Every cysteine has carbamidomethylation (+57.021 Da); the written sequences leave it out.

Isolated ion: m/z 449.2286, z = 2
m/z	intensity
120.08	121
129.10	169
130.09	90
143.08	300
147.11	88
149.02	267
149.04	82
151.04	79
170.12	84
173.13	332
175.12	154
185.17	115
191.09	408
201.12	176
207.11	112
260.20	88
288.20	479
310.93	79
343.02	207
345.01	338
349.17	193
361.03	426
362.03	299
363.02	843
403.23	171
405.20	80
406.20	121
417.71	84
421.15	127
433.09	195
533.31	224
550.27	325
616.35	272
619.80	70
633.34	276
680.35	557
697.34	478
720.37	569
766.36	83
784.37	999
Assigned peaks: y(1) +R (175.12), y(2) +I (288.20), y(3) +D (403.23), y(4) +M[Oxidation] (550.27), y(5) +F (697.34), y(5)++ (349.17), y(6) +S (784.37), b(2) +IS (201.12), y(5)-CH4SO (633.34), y(6)-CH4SO (720.37), y(6)-H2O (766.36), a(2) (173.13), F immonium (120.08)
Assignment: ISFM[Oxidation]DIR
How sure: very high, 99%
PTMs: oxidation on M4; Calculated mass: 896.4426 Da; Backbone bonds with an ion: 6 of 6; Source protein: Lysine--tRNA ligase (lysS, Q3ZWX9); Residues: 71-77; Species: Dehalococcoides mccartyi; Residues the ladder does not order: none

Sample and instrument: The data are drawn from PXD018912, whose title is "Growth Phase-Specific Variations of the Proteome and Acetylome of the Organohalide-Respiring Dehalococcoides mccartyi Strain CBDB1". The biological material was derived from Dehalococcoides mccartyi CBDB1. The sample: strain: CBDB1; material: cells; medium: carbonate-buffered synthetic medium with acetate, hydrogen and 1,2,3-trichlorobenzene. Peptides were generated by digestion with trypsin.